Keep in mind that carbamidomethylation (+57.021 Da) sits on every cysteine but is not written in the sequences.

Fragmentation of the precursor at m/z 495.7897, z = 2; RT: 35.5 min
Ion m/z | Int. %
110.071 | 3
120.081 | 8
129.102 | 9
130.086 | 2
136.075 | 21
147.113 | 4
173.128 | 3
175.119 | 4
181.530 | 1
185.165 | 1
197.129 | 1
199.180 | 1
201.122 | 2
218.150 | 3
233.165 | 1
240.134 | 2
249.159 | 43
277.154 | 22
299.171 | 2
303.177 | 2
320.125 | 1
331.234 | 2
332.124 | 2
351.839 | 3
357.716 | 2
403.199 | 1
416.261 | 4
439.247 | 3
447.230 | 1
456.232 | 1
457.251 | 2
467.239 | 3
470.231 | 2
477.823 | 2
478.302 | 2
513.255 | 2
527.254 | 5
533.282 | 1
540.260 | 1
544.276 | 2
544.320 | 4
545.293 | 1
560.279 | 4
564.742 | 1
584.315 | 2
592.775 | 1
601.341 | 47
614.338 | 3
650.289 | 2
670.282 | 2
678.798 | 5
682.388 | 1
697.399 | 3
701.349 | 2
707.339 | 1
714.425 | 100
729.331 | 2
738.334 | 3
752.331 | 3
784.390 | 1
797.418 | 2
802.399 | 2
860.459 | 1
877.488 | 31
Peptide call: IYLGQLQR
How sure: very strong
Mods: none; Intensity explained: 72%; Backbone bonds with an ion: 7 of 7; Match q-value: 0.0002; Protein match: Sin3 histone deacetylase corepressor complex component SDS3 (SUDS3, Q9H7L9); Protein positions: 310-317; Precursor neutral mass: 989.565 Da; Residues whose order the peaks leave open: none
Matched peaks:
714.425,y6
601.341,y5
249.159,a2
877.488,y7
277.154,b2
136.075,imm Y
416.261,y3
175.119,y1
544.320,y4
697.399,y6-NH3
439.247,y7++
584.315,y5-NH3
357.716,y6++
303.177,y2
299.171,int LGQ
860.459,y7-NH3

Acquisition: Sample: Homo sapiens. Recorded for this sample: strain: JVM2; material: nuclear protein extract; genotype: BioID2-SOX11 fusion; treatment: doxycycline 0.1 ug/mL and biotin 50 uM; time: 24 h; extract: streptavidin pull-down of biotinylated proteins. The protein sample was treated with trypsin for digestion. Run on Orbitrap Fusion Lumos, fragmented with HCD.